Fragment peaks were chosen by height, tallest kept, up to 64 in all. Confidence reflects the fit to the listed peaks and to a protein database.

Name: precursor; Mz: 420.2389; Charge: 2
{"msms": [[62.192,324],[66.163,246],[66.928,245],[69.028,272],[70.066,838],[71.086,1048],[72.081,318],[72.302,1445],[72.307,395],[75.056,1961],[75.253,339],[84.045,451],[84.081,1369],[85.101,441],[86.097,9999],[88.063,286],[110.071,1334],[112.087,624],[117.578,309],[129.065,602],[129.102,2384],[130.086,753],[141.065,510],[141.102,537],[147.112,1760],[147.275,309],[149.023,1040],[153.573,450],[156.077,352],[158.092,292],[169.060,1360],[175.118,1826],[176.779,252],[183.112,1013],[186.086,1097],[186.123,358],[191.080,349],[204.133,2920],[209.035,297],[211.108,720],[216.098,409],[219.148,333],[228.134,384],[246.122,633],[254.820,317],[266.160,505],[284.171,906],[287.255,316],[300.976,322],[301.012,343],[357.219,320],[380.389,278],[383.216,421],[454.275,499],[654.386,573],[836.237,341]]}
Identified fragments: 147.11 y1, 284.17 y2, 454.28 y4, 654.39 y6, 186.09 b2, 129.10 y1-H2O, 130.09 y1-NH3, 266.16 y2-H2O, 383.22 y7-NH3 2+, 169.06 b2-NH3, 158.09 a2, 84.05 Imm-Q-NH3, 84.08 Imm-K-NH3, 86.10 Imm-L/I, 110.07 Imm-H
Possible identities: {"GQSLGIHK": "very likely, 95%"}
Formula: C36H62N12O11
Share of listed intensity explained: 49%
Bond coverage: 4 of 7
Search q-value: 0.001
Species: Nitrospira moscoviensis
Observed mass: 838.463 Da
Stretches of unproven order: G1-Q2, S3-L4, G5-I6

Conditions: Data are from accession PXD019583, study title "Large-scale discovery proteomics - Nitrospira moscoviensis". Taxon: Nitrospira moscoviensis. Conditions of this sample: run type: fraction series; strain: M-1; genome: NZ_CP011801.1; material: cells; medium: NOB mineral salts medium with nitrite; setting: membrane bioreactor, steady state; extract: soluble protein fraction, high pH reversed-phase fractionated; fraction: high pH fraction 2. For digestion, trypsin was used. The spectra were recorded on Q Exactive.